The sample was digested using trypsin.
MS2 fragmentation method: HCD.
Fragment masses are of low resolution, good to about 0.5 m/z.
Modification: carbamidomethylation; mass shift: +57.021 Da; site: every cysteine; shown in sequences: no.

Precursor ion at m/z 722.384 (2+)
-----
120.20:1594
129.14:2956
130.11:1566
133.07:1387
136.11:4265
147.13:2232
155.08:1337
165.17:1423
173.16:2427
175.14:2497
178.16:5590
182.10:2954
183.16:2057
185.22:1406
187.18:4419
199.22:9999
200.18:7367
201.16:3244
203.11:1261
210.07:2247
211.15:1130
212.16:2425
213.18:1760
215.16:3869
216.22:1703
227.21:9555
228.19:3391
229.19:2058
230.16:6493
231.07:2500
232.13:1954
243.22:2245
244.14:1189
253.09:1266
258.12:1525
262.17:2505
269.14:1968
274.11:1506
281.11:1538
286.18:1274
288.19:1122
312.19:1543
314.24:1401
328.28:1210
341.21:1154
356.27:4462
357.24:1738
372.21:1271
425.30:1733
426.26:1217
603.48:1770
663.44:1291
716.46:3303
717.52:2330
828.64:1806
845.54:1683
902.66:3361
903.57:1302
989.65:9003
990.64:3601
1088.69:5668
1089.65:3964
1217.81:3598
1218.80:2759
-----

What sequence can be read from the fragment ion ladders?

For precursor m/z 722.384 and charge 2+: neutral mass 1442.753 Da.

y series, C-terminal end first, starting from the mass of water plus a proton (19.018):
y1 175.14: +156.12 = R
y 603.48: +428.34 = a stretch of undetermined residues
y 716.46: +112.98 = L/I
y 845.54: +129.08 = E
y 902.66: +57.12 = G
y 989.65: +86.99 = S
y 1088.69: +99.04 = V
y 1217.81: +129.12 = E
Gap from the last y ion to MH+: 225.95 = a gap consistent with E + P, or L/I + L/I

b-ion ladder, read starting at the N-terminus, from a single proton (1.007):
b2 227.21: +226.20 = a gap consistent with E + P, or L/I + L/I
b3 356.27: +129.06 = E

Sequence with mass gaps: [226.20]EVSGEL[428.34]R. L = Leu or Ile.

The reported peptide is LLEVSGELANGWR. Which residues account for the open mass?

226.20 = LL (calculated 226.168)
428.34 = ANGW (calculated 428.181)
Peptide mass: 1442.752 Da (calculated).

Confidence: 99%
Fragment assignments:
175.14,y1
199.22,a2
227.21,b2
328.28,a3
356.27,b3
603.48,y5
716.46,y6
845.54,y7
902.66,y8
903.57,y8 M+1
989.65,y9
990.64,y9 M+1
1088.69,y10
1089.65,y10 M+1
1217.81,y11
1218.80,y11 M+1